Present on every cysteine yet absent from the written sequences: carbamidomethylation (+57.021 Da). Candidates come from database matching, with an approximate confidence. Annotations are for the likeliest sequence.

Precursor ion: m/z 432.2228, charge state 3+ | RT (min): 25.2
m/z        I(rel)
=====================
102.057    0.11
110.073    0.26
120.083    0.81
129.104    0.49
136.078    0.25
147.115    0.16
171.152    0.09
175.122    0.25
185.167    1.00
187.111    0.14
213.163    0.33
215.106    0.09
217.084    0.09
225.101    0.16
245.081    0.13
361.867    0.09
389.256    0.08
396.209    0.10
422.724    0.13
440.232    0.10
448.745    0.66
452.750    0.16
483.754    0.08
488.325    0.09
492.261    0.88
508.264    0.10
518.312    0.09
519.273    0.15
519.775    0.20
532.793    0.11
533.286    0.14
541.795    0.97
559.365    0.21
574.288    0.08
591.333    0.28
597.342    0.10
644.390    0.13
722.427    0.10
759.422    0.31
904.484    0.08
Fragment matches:
  147.115 y1+
  389.256 y3+
  488.325 y4+
  559.365 y5+
  904.484 y8+
  452.750 y8++
  574.288 y10++
  129.104 y1-H2O+
  508.264 y9-H2O++
  102.057 immonium E
  120.083 immonium F
Peptide candidates:
1. FNETDEAVNKK | probable
Formula: C55H87N15O21
Calculated monoisotopic mass: 1293.6201 Da
Precursor mass error: +20.4 ppm
Explained intensity: 24%
Source protein: Triosephosphate isomerase (tpiA, A0A1D2K0X9)
Species: Brochothrix thermosphacta
Measured neutral mass: 1293.647 Da
Order not fixed by the main ion series: N2-E3, T4-E6, N9-K10

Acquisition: Recorded for this sample: material: bacterial cells; medium: meat simulation medium; time: exponential growth phase. Digested with trypsin. The peptide ions were fragmented by HCD; the mass spectrometer was Q Exactive HF-X.